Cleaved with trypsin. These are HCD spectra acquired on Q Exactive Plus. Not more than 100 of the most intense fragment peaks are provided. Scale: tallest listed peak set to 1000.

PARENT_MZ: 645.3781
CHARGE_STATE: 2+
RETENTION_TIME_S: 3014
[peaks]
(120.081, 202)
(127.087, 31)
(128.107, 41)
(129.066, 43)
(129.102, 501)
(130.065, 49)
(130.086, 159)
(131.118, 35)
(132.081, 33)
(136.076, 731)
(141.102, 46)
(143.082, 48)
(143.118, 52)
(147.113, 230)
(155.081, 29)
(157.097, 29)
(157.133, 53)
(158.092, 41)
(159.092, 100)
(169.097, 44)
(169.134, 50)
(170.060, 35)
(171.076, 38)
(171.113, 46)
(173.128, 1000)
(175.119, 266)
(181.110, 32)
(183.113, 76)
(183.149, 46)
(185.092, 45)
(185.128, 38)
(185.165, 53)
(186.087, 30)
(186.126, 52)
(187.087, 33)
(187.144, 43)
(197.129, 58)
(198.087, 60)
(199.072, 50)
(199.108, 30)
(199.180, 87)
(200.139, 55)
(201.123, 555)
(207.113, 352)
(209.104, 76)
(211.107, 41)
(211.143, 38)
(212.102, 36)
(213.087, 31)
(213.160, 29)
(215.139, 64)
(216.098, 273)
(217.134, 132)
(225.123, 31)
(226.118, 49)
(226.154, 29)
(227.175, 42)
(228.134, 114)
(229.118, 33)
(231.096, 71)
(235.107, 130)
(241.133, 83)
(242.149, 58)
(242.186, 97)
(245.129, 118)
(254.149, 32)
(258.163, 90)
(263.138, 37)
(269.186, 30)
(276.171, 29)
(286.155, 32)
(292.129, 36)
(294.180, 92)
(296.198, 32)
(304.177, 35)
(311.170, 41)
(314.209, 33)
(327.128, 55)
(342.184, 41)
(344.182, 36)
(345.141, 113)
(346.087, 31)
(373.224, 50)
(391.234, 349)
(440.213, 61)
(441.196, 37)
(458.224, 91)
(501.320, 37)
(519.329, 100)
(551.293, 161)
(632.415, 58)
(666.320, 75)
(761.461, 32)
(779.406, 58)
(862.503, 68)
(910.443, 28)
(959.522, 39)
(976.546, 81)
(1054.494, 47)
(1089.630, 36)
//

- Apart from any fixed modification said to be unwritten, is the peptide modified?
  Nope.

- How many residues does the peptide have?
  Its length is 11 residues.

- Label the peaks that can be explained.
  y1 +K 147.113
y2 +F 294.180
y3 +P 391.234
y4 +K 519.329
y5 +I 632.415
y6 +E 761.461
y7 +T 862.503
y8 +N 976.546
y9 +I 1089.630
b2 +SL 201.123
b3 +I 314.209
y1-18 129.102
y1-17 130.086
y2-18 276.171
y3-18 373.224
y4-18 501.320
y8-17 959.522
b2-18 183.113
b3-18 296.198
a2 173.128
NTE-18 internal 327.128
TEI internal 344.182
NTE internal 345.141
INTE internal 458.224
imm. F 120.081

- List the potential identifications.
  SLINTEIKPFK (prob. 0.99)